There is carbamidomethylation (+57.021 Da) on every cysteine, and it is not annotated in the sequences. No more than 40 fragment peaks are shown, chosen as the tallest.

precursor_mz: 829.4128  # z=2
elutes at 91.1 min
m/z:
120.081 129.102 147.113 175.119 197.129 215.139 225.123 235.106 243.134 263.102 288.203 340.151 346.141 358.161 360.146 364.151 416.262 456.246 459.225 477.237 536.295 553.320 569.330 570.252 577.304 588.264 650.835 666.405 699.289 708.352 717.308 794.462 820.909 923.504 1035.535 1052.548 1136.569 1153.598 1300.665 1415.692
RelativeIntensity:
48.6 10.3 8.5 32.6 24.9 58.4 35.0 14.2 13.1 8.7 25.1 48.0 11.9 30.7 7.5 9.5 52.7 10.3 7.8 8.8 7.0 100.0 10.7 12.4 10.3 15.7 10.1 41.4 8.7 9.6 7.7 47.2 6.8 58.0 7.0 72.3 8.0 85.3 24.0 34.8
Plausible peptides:
  ELDFTEEQIHQIR	near certain
Elemental formula: C72H112N20O25
Calculated mass: 1656.8107 Da
Error: +0.2 ppm
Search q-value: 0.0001
Source protein: Ankyrin-2 (Ank2, Q8C8R3)
Position in protein: 3543-3555
Protein's organism: Mus musculus
Residues whose order the peaks leave open: E1-L2
Peak identities: 120.081 -> Imm-F, 175.119 -> y1+, 215.139 -> a2+, 225.123 -> b2-H2O+, 235.106 -> internal-DF-CO, 243.134 -> b2+, 263.102 -> internal-DF, 288.203 -> y2+, 340.151 -> b3-H2O+, 346.141 -> internal-DFT-H2O, 358.161 -> b3+, 364.151 -> internal-DFT, 416.262 -> y3+, 477.237 -> internal-LDFT, 536.295 -> y4-NH3+, 553.320 -> y4+, 577.304 -> y9++, 588.264 -> b5-H2O+, 650.835 -> y10++, 666.405 -> y5+, 708.352 -> y11++, 717.308 -> b6-H2O+, 794.462 -> y6+, 923.504 -> y7+, 1052.548 -> y8+, 1136.569 -> y9-NH3+, 1153.598 -> y9+, 1300.665 -> y10+, 1415.692 -> y11+

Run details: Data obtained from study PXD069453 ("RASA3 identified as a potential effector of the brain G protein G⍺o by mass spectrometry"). Organism of origin: Mus musculus. Protein digestion was performed with trypsin. The fragmentation method was HCD, and the measurements were made on Q Exactive Plus.